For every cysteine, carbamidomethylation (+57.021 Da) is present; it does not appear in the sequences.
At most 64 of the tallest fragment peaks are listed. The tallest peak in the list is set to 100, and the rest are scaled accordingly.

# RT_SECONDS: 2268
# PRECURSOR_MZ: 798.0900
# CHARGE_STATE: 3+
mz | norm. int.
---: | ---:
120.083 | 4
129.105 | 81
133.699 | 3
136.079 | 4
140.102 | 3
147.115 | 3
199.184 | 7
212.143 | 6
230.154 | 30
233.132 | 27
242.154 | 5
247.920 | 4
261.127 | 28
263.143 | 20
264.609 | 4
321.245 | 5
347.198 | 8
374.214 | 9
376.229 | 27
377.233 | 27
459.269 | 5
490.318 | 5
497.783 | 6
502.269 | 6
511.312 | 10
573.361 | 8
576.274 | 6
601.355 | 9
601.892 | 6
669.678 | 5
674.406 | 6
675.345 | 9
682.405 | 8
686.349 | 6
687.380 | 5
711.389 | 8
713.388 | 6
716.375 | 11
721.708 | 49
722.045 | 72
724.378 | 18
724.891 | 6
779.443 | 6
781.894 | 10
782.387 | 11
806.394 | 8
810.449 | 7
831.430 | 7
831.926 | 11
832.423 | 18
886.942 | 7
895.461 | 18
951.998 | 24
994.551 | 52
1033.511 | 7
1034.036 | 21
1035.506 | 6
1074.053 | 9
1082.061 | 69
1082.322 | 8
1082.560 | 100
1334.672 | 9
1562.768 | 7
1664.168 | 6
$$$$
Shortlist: {"TKPYIQVDIGGGQTKTFAPEEI": "fairly high, 90%"}
Modifications: none; Formula: C108H170N26O35; Monoisotopic mass: 2391.2322 Da; Precursor error: +6.7 ppm; Cleavages seen: 8 of 21; Protein's organism: Homo sapiens; Neutral mass: 2391.248 Da; Order not shown by the fragments: T1-K2, P3-Y4, G10-K15, T16-I22
Assignments:
y7: 806.394
y13: 1334.672
y14++ +I: 724.378
y15 +D: 1562.768
y15++: 781.894
y16++ +V: 831.430
y17++ +Q: 895.461
y18++ +I: 951.998
y20++ +PY: 1082.061
y20+++: 721.708
b2 +TK: 230.154
y17-NH3++: 886.942
b2-H2O: 212.143
internal PYIQ: 502.269
F immonium: 120.083
Y immonium: 136.079
y20+++ isotope: 722.045
y16++ isotope: 831.926
y16++ 2nd isotope: 832.423
y20++ isotope: 1082.560

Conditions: Sample from Homo sapiens. Fragmentation | HCD.